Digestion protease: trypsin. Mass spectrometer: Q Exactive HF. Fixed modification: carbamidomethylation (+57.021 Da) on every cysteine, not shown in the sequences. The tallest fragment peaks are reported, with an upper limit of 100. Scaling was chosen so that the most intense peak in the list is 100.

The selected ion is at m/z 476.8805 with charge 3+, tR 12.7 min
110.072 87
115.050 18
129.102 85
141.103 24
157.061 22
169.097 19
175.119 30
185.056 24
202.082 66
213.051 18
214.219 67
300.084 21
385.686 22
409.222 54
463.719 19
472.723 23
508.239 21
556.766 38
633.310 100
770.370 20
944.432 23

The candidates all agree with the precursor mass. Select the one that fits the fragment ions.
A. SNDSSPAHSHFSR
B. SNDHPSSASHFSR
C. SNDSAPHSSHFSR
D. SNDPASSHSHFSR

Choose D, SNDPASSHSHFSR.

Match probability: 0.99
Labelled peaks: immonium H = 110.072; internal-PA-CO = 141.103; internal-PA = 169.097; y1 = 175.119; b2-NH3 = 185.056; b2 = 202.082; b3-NH3 = 300.084; y6 2+ = 385.686; y3 = 409.222; y8-H2O 2+ = 463.719; y8 2+ = 472.723; y9 2+ = 508.239; y10 2+ = 556.766; y5 = 633.310; y6 = 770.370; y8 = 944.432